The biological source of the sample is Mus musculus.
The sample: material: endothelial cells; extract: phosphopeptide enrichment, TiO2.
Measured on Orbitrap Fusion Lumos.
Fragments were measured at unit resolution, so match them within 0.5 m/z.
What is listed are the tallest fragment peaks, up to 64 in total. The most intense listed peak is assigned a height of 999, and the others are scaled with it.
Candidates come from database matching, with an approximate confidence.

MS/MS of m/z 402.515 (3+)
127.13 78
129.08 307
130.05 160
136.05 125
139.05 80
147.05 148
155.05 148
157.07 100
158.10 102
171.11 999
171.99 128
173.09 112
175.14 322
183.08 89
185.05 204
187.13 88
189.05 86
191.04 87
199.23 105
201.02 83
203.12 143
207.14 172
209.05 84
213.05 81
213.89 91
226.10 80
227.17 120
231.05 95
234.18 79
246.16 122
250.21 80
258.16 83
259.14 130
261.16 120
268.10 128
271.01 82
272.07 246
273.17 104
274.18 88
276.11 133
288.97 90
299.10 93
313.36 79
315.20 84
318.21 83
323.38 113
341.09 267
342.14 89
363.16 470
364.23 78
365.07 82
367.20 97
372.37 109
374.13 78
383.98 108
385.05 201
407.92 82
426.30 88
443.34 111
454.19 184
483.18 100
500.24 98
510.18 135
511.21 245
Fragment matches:
175.14 y1
276.11 y2
139.05 y2++
363.16 y3
510.18 y4
299.10 y5++
272.07 b2
157.07 y1-H2O
258.16 y2-H2O
341.09 b3-H3PO4
171.11 b3-H3PO4++
454.19 b4-H3PO4
511.21 b5-H3PO4
129.08 a1
364.23 y3 iso1
ID: RDS[Phospho]LGSFSTR
Match confidence: 0.80
Lower-ranked matches: RDSLGS[Phospho]FSTR (0.20)
Protein: 182 kDa tankyrase-1-binding protein (Tnks1bp1, P58871)
Species: Mus musculus